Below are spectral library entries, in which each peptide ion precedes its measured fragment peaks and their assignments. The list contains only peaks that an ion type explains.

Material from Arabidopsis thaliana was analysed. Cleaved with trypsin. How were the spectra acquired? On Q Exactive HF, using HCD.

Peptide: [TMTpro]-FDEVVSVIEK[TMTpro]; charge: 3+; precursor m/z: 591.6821
102.055[12%] <imm E>, 120.081[18%] <imm F>, 159.113[8%] <int. VS-CO>, 169.097[9%] <int. VS-H2O>,
185.165[6%] <int. VI-CO>, 187.108[9%] <int. VS>, 201.123[3%] <int. EV-CO>, 213.159[1%] <int. VI>,
215.139[5%] <int. IE-CO>, 229.118[2%] <int. EV>, 243.134[4%] <int. IE>, 245.076[2%] <int. DE>,
281.679[2%] <y2-H2O++>, 305.214[13%] <cleaved tag>, 424.288[2%] <a1>, 451.319[75%] <y1>,
452.280[8%] <b1>, 562.352[8%] <y2-H2O>, 567.309[23%] <b2>, 580.362[51%] <y2>,
668.356[8%] <a3>, 693.445[27%] <y3>, 696.351[100%] <b3>, 767.424[10%] <a4>,
777.409[3%] <b4-H2O>, 792.514[3%] <y4>, 795.419[61%] <b4>, 866.495[2%] <a5>,
879.546[5%] <y5>, 894.488[9%] <b5>, 963.508[31%] <b6-H2O>, 981.519[8%] <b6>,
1062.576[3%] <b7-H2O>
Match confidence: very high

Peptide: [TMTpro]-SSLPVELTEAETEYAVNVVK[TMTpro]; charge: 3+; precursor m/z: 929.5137
102.055[10%] <imm E>, 136.076[12%] <imm Y>, 169.134[5%] <int. PV-CO>, 183.149[3%] <int. LP-CO>,
186.124[4%] <int. VN-CO>, 197.128[11%] <int. PV>, 201.087[9%] <int. EA>, 203.102[4%] <int. TE-CO>,
211.144[4%] <int. LP>, 213.087[12%] <int. TE-H2O>, 214.118[10%] <int. VN>, 215.139[5%] <int. LT>,
231.097[18%] <int. TE>, 235.108[6%] <int. YA>, 284.124[10%] <int. TEA-H2O>, 285.155[5%] <int. AVN>,
302.134[9%] <int. TEA>, 305.214[13%] <cleaved tag>, 308.160[8%] <int. PVE-H2O>, 313.187[4%] <int. VNV>,
326.171[32%] <int. PVE>, 330.129[4%] <int. EAE>, 384.224[4%] <int. AVNV>, 392.246[7%] <b1>,
394.160[5%] <int. TEY>, 431.176[5%] <int. TEAE>, 439.255[4%] <int. LPVE>, 451.319[95%] <y1>,
465.197[3%] <int. TEYA>, 479.278[14%] <b2>, 550.388[94%] <y2>, 564.364[10%] <a3>,
574.350[9%] <b3-H2O>, 592.362[100%] <b3>, 649.456[22%] <y3>, 689.415[3%] <b4>,
746.472[5%] <y4-NH3>, 760.488[4%] <a5>, 763.498[45%] <y4>, 788.482[51%] <b5>,
862.566[24%] <y5>, 917.524[63%] <b6>, 933.604[13%] <y6>, 1030.608[37%] <b7>,
1096.667[9%] <y7>, 1113.646[3%] <b8-H2O>, 1131.656[15%] <b8>, 1242.694[4%] <b9-H2O>,
1260.699[15%] <b9>, 1331.735[8%] <b10>, 1460.779[6%] <b11>
Match confidence: very high

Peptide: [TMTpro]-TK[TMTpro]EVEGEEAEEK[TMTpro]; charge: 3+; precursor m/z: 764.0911
305.214[82%] <cleaved tag>, 406.260[23%] <b1>, 419.785[13%] <b2++>, 451.319[100%] <y1>,
484.305[44%] <b3++>, 533.837[25%] <b4++>, 562.351[12%] <y2-H2O>, 580.363[57%] <y2>,
598.359[33%] <b5++>, 626.869[9%] <b6++>, 691.396[27%] <b7++>, 709.403[32%] <y3>,
755.916[59%] <b8++>, 758.089[12%] <p-H2O+++>, 780.443[44%] <y4>, 791.433[22%] <b9++>,
855.956[26%] <b10++>, 909.488[27%] <y5>, 920.488[8%] <b11++>, 967.607[10%] <b3>,
1020.519[11%] <y6-H2O>, 1077.560[14%] <y7-H2O>, 1095.561[31%] <y7>, 1195.725[10%] <b5>,
1323.673[12%] <y9>, 1510.849[13%] <b8>, 1710.922[12%] <b10>
Match confidence: very high